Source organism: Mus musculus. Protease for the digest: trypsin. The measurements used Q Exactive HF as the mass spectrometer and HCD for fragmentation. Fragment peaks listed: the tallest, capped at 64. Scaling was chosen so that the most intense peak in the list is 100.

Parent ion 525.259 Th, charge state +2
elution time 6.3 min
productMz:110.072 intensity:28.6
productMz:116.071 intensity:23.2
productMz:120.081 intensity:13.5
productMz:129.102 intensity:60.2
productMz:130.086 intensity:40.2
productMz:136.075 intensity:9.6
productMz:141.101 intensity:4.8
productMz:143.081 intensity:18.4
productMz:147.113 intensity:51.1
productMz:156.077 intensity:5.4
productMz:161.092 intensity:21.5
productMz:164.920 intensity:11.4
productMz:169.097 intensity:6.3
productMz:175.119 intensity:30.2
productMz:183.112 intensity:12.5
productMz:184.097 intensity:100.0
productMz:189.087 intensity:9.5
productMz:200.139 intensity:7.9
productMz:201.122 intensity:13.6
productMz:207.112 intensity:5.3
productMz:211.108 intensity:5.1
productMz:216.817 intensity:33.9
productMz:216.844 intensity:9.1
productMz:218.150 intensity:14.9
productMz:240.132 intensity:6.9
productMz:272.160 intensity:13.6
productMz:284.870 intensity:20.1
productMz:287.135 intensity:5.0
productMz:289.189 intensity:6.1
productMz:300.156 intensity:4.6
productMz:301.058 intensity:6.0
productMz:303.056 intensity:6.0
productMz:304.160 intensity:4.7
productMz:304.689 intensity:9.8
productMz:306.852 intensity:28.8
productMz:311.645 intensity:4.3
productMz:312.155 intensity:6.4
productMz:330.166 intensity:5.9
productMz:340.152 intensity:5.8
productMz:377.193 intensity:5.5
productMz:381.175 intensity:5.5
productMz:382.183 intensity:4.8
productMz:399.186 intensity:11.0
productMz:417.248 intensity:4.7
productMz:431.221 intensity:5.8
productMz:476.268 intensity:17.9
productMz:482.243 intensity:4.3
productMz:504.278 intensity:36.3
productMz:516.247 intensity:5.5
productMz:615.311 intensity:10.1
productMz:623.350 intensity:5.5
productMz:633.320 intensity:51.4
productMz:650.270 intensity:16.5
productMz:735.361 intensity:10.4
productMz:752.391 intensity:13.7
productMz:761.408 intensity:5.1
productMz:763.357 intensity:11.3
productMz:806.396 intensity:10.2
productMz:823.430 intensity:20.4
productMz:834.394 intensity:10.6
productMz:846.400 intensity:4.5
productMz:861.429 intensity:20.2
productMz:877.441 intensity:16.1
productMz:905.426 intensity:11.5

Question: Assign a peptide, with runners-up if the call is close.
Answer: STK[Succinyl]ESLER [near certain]

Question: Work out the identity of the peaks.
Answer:
y1 175.12
y2 304.16
y3 417.25
y4 504.28
y5 633.32
y6 861.43
y6++ 431.22
b2 189.09
y2-NH3 287.14
y5-H2O 615.31
b3-H2O 399.19
a2 161.09
precursor-H2O++ 516.25
internal ESL-H2O 312.16
internal ESL 330.17

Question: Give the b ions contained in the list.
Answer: b2.